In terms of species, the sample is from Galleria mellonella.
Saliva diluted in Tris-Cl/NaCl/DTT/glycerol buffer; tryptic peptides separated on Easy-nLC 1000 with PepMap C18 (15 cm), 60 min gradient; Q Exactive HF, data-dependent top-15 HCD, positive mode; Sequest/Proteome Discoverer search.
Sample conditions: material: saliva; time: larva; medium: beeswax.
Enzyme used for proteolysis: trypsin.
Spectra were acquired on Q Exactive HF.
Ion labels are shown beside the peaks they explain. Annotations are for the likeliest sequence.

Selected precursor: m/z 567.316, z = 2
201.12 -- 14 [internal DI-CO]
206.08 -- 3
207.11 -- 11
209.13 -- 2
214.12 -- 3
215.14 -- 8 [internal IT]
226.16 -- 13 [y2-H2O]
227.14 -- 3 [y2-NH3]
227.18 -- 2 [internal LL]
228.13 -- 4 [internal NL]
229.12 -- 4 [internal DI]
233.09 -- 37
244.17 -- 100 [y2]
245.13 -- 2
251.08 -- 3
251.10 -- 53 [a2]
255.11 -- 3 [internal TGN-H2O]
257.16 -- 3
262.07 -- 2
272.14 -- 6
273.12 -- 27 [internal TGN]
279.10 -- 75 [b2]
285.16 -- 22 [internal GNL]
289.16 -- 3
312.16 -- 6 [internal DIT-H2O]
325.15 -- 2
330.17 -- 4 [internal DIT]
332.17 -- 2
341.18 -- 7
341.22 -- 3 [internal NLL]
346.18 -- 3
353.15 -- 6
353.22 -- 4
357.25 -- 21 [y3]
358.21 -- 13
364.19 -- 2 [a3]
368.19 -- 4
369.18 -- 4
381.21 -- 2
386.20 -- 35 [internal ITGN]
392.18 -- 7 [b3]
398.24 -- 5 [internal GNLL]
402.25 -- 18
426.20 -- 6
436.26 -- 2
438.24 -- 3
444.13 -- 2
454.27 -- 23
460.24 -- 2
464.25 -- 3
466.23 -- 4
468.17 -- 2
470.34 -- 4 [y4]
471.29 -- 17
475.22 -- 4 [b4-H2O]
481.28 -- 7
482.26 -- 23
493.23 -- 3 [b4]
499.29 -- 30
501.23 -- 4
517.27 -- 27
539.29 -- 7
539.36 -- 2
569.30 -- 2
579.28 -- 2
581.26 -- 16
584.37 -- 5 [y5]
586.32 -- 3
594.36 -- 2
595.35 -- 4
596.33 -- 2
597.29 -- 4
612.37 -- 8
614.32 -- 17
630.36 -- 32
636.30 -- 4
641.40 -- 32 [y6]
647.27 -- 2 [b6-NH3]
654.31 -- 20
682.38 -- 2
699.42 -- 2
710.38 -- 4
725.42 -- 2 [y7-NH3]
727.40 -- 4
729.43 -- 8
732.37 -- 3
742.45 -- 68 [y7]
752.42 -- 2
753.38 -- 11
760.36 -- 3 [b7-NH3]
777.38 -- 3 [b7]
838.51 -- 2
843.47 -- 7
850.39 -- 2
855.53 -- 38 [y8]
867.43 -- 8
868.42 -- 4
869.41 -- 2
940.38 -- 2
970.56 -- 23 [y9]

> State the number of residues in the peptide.
It contains 10 residues.

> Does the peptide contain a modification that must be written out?
Nope.

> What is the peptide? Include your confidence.
1. YDITGNLLPK 0.99

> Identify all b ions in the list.
b2, b3, b4 and b7.